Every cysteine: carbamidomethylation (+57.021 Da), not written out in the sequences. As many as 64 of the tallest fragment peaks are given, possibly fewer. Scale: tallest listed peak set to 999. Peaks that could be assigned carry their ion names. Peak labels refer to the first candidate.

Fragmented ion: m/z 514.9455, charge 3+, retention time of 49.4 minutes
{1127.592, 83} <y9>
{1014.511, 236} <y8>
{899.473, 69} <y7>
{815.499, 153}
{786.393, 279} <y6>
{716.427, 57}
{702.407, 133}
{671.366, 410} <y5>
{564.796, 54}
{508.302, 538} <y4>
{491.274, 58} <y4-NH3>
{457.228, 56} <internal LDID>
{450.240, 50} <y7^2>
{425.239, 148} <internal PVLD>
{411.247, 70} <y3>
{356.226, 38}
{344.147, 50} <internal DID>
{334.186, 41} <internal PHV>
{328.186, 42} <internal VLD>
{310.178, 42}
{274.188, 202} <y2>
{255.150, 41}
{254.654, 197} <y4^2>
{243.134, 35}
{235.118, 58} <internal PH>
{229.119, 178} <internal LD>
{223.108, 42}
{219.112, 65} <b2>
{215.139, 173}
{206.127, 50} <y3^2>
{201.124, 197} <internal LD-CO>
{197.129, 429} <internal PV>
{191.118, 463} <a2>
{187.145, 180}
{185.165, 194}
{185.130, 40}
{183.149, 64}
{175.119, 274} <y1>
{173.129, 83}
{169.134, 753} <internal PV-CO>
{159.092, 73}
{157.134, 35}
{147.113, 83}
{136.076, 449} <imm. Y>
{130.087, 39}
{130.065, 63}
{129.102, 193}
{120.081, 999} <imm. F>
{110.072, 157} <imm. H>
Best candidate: AFPVLDIDYPHVR with an M+1 precursor - 90%
PTMs: none
Formula: C73H108N18O19
Monoisotopic mass: 1540.8038 Da
Bonds covered: 10 of 12
Order not shown by the fragments: A1-F2, P3-V4

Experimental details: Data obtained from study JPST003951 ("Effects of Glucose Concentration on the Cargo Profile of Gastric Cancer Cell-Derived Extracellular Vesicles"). The sample comes from Mus musculus. Sample details: strain: GAN-KP gastric cancer cells; material: extracellular vesicles from conditioned medium. Protease for the digest: trypsin. Run on Q Exactive.